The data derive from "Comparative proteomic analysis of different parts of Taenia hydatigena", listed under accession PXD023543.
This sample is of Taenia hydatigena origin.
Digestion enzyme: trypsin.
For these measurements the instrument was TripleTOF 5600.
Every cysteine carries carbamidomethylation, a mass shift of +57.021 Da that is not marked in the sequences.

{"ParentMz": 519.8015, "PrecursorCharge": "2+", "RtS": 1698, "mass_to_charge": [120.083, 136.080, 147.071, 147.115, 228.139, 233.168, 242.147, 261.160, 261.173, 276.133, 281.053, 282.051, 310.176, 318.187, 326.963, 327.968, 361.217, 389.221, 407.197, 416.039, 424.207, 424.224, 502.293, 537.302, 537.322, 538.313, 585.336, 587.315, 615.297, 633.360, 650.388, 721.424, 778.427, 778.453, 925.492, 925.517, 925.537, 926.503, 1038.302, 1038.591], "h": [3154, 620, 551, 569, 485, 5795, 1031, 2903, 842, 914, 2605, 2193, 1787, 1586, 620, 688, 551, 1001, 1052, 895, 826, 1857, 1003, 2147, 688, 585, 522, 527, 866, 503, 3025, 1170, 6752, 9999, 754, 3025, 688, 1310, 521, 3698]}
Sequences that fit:
#1 LFGALINYK [0.99]
Mods: none
Monoisotopic mass: 1037.5910 Da
Bonds covered: 8 of 8
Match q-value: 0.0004
Observed mass: 1037.588 Da
Order not shown by the fragments: none
Peak assignments:
- 147.115: y1
- 310.176: y2
- 424.224: y3
- 537.302: y4
- 650.388: y5
- 721.424: y6
- 361.217: y6²⁺
- 778.453: y7
- 925.517: y8
- 261.160: b2
- 318.187: b3
- 389.221: b4
- 502.293: b5
- 407.197: y3-NH3
- 633.360: y5-NH3
- 233.168: a2
- 276.133: internal-FGA
- 120.083: F immonium